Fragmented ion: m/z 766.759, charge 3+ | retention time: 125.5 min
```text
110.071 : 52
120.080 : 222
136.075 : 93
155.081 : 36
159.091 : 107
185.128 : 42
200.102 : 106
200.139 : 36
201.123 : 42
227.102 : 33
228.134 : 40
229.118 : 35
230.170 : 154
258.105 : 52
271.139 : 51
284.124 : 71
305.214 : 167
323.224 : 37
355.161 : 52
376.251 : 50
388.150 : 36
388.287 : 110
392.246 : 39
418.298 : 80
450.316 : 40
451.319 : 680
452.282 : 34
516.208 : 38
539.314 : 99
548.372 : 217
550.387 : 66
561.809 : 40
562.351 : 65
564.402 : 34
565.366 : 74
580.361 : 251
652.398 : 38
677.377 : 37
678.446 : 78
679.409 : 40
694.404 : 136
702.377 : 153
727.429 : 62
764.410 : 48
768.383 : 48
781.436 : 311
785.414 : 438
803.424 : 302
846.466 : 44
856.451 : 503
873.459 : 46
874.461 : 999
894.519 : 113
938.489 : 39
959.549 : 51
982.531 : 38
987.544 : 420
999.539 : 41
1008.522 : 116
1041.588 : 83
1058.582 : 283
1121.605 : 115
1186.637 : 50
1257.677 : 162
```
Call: [TMTpro]-SFYTAIAQAFLSNEK[TMTpro] - 99%
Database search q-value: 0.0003
From protein: E3 ubiquitin-protein ligase UBR5 (Ubr5, Q80TP3)
Protein's organism: Mus musculus
Observed mass: 2297.255 Da
Fragment ions:
- immonium F, 120.080
- immonium Y, 136.075
- int AI, 185.128
- int AQ, 200.102
- int LS, 201.123
- int AQA, 271.139
- tag ion, 305.214
- b1, 392.246
- y1, 451.319
- b2, 539.314
- y2-H2O, 562.351
- y2, 580.361
- y3-NH3, 677.377
- y3, 694.404
- b3, 702.377
- y4-NH3, 764.410
- y4, 781.436
- b4-H2O, 785.414
- b4, 803.424
- a5, 846.466
- b5-H2O, 856.451
- b5, 874.461
- y5, 894.519
- a6, 959.549
- b6, 987.544
- y6, 1041.588
- b7, 1058.582
- b8, 1186.637
- b9, 1257.677

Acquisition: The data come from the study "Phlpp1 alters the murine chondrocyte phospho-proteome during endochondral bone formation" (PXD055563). This one is from Mus musculus. Recorded for this sample: material: chondrocytes; extract: total protein (unenriched); fraction: 01. Proteins were subjected to digestion with trypsin. The instrument used was Orbitrap Fusion Lumos.